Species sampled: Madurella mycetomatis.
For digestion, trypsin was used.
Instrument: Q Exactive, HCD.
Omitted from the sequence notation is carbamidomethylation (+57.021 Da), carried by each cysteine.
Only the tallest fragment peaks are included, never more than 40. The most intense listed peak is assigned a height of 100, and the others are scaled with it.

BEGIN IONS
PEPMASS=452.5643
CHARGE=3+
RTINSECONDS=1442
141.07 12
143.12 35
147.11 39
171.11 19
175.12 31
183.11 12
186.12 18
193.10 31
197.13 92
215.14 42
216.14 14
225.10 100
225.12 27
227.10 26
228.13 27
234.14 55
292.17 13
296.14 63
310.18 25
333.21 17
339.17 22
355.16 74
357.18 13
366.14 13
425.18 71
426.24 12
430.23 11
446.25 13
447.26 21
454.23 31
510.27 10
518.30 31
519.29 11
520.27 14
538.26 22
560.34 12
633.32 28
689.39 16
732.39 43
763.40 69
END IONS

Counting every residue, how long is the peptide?
Residue count: 12.

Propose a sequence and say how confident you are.
1. SHAELEELNVSK, probability 0.99

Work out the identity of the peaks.
y1	147.11
y2	234.14
y3	333.21
y4	447.26
y5	560.34
y6	689.39
b2	225.10
b3	296.14
b4	425.18
b5	538.26
y2-H2O	216.14
y4-NH3	430.23
a5	510.27
int. ELN-H2O	339.17
int. ELN	357.18

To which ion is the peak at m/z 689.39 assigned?
Ion y6 is the peak at m/z 689.39: the last 6 residues (ELNVSK), charge 1+.